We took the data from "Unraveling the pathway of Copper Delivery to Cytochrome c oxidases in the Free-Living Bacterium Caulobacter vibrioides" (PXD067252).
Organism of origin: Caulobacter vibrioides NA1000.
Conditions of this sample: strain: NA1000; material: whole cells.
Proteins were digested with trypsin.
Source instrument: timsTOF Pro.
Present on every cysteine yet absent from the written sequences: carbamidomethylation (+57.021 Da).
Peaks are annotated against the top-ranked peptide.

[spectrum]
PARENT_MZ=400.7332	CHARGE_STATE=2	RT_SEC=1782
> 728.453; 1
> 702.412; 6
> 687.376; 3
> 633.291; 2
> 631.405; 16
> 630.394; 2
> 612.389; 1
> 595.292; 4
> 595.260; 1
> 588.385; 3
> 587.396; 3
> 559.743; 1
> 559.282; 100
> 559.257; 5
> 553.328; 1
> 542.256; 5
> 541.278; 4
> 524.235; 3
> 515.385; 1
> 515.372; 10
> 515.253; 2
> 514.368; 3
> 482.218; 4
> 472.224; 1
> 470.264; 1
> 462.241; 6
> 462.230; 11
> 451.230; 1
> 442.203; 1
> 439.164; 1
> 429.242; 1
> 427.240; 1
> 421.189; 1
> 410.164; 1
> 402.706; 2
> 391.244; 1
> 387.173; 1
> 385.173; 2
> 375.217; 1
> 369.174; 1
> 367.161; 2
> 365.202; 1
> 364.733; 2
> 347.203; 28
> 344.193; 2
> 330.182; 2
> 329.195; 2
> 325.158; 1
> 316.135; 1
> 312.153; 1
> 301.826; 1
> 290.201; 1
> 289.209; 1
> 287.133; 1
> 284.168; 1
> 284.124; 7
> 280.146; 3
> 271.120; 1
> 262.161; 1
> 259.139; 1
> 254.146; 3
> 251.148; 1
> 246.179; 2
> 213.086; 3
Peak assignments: [(347.203, "y_3"), (462.230, "y_4"), (559.282, "y_5"), (280.146, "y_5++"), (687.376, "y_6"), (344.193, "y_6++"), (259.139, "y_2-NH3"), (329.195, "y_3-H2O"), (542.256, "y_5-NH3"), (254.146, "b_5-H2O++"), (213.086, "internal PD"), (284.124, "internal PDA"), (385.173, "internal PDAT")]
Proposed peptide: IKPDATR
Confidence in the match: fairly confident, 95%
Modifications: none
Molecular formula: C34H61N11O11
Theoretical neutral mass: 799.4552 Da
Precursor mass error: -4.2 ppm
Backbone bonds with an ion: 4 of 6
Protein: Nucleoside diphosphate kinase (ndk, B8GW43)
Residues: 9-15
Protein's organism: Caulobacter vibrioides
Peptide ends: one end was not made by the enzyme
Order taken from the database: A5-R7